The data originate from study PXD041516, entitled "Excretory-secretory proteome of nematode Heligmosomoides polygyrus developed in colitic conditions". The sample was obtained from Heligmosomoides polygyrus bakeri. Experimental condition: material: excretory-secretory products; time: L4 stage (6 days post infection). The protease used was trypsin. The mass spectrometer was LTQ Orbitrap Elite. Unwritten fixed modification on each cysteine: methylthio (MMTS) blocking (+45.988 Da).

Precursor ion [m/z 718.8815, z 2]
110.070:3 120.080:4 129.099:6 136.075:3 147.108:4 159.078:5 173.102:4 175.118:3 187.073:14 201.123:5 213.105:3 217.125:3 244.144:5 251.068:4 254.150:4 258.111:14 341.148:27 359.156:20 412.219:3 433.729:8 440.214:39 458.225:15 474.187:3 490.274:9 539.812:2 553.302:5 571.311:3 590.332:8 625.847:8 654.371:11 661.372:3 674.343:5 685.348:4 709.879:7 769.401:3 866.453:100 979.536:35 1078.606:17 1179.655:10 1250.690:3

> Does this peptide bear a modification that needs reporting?
Negative.

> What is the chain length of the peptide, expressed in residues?
13 residues long.

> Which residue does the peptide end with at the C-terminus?
Arginine, written R.

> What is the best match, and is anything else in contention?
DAATVIPDKFFGR
Probability correct: 99%

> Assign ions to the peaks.
F immonium: 120.080
a2: 159.078
y1: 175.118
b2: 187.073
internal TV: 201.123
b3: 258.111
b4-H2O: 341.148
b4: 359.156
y7++: 433.729
b5-H2O: 440.214
b5: 458.225
y8++: 490.274
y9++: 539.812
b6-H2O: 553.302
b6: 571.311
y10++: 590.332
y11++: 625.847
y5: 654.371
y12++: 661.372
prec-H2O++: 709.879
y6: 769.401
y7: 866.453
y8: 979.536
y9: 1078.606
y10: 1179.655
y11: 1250.690

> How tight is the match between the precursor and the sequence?
Against the calculated m/z of 718.8803, the error is +1.7 ppm.

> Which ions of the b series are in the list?
b2, b3, b4, b5 and b6.

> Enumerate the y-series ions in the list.
y1, y5, y6, y7, y8, y9, y10, y11 and y12.